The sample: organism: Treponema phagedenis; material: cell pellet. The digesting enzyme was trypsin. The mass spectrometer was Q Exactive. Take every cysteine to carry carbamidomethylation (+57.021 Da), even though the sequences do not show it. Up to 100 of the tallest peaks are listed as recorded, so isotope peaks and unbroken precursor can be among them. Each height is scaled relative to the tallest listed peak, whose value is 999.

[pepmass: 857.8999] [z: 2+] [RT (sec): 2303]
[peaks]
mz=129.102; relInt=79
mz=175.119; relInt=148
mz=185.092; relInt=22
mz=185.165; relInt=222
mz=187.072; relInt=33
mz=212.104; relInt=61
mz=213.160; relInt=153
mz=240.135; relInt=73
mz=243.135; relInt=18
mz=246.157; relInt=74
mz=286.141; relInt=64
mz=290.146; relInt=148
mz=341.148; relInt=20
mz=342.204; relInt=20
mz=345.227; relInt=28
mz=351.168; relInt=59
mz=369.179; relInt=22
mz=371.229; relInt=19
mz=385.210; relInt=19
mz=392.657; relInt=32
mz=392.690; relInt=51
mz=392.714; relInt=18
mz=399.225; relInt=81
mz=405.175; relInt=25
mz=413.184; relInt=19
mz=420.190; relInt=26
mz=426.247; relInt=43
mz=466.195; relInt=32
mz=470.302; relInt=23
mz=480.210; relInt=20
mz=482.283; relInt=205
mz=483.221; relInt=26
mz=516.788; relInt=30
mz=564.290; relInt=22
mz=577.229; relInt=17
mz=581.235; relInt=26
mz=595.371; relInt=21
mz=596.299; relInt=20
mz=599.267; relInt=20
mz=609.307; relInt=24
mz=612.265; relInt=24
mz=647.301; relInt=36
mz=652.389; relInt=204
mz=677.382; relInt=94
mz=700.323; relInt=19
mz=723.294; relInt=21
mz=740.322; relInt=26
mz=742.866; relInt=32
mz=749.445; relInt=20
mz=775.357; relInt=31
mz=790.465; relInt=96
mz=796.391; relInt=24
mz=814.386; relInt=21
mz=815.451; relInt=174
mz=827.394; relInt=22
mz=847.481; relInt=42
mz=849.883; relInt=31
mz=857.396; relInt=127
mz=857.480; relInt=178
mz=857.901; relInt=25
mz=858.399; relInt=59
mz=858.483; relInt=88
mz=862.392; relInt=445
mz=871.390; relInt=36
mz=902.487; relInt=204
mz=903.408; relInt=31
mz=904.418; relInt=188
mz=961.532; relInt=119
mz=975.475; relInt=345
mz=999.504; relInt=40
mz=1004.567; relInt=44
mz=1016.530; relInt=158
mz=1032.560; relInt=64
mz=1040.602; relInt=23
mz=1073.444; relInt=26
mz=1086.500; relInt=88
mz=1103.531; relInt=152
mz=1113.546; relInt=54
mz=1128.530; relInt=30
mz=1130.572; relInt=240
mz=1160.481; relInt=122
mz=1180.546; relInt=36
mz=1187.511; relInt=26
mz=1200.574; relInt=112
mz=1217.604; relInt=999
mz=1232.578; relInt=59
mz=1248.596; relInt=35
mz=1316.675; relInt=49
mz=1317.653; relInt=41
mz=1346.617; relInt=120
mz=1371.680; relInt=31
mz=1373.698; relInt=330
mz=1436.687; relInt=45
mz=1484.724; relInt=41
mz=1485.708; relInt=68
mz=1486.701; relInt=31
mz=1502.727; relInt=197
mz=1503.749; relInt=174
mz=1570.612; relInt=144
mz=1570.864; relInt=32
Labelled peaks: 175.119 -> y1 | 240.135 -> b2 | 290.146 -> y2 | 351.168 -> b3-H2O | 369.179 -> b3 | 405.175 -> y3 | 466.195 -> b4-NH3 | 483.221 -> b4 | 599.267 -> b10++ | 612.265 -> b5 | 647.301 -> y5 | 723.294 -> b6-NH3 | 740.322 -> b6 | 775.357 -> y6 | 857.901 -> precursor++ | 862.392 -> y7 | 975.475 -> y8 | 1086.500 -> y9-NH3 | 1103.531 -> y9 | 1232.578 -> y10 | 1346.617 -> y11
Proposed peptide: [Gln->pyro-Glu]-QKENEQISQELDDR [high, 99%]
Modified residues: cyclisation to pyroglutamate on the N-terminus
Formula: C69H111N21O30
Share of listed intensity explained: 23%
Cleavages seen: 12 of 13
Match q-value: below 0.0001
Source protein: Flagellar protein FlbB (FUT82_14760, A0A0B7GTV2)
Location: 93-106
Looks chimeric with: VIEGVSNNSYGIHVAR, 2+, precursor 857.95. Ions: 213.160 -> b2 | 246.157 -> y2 | 342.204 -> b3 | 345.227 -> y3 | 399.225 -> b4 | 482.283 -> y4 | 595.371 -> y5 | 652.389 -> y6 | 815.451 -> y7 | 902.487 -> y8 | 1016.530 -> y9 | 1130.572 -> y10 | 1217.604 -> y11 | 1316.675 -> y12 | 1373.698 -> y13